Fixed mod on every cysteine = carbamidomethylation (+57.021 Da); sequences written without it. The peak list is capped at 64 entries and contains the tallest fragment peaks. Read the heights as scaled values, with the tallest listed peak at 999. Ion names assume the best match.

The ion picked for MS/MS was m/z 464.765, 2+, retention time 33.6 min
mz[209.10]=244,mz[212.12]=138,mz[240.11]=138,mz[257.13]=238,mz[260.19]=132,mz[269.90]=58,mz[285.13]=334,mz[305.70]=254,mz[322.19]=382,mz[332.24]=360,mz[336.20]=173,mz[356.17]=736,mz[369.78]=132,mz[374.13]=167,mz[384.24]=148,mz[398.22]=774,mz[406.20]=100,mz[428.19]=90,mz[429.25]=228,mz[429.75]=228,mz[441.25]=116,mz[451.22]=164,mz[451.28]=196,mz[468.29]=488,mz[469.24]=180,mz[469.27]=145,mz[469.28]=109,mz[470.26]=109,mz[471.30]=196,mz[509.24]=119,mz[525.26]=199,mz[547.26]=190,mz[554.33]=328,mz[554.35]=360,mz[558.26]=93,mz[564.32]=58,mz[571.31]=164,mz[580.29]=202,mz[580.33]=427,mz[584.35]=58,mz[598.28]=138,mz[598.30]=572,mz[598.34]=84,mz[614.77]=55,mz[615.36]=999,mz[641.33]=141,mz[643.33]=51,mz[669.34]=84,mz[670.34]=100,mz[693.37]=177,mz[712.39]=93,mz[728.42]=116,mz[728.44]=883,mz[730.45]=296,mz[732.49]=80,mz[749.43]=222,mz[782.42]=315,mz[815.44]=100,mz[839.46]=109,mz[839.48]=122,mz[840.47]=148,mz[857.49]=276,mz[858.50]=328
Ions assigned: y5 at 615.36, y6 at 728.44, internal IFH at 398.22, b5 at 598.30, y4 at 468.29, internal HAL at 322.19, b7 at 782.42, y7 at 857.49, y7²⁺ at 429.25, y7²⁺ isotope at 429.75, b5-H2O at 580.29, y7-NH3 at 840.47, y7-H2O at 839.48, y5-NH3 at 598.34, b6 at 669.34
Match: AEIFHALK
Reliability: firm, 99%
Lower-ranked matches: none close
Mods: none
Bonds covered: 7 of 7
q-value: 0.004
Protein: Enolase (eno, B8GW68)
Organism: Caulobacter vibrioides
Measured neutral mass: 927.515 Da
Order not fixed by the main ion series: none

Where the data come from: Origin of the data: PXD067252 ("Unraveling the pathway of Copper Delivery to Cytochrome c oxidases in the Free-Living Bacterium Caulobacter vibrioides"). Sample species: Caulobacter vibrioides NA1000. Sample conditions: strain: NA1000; material: whole cells. Protein cleavage by trypsin. What were the spectra measured on? timsTOF Pro.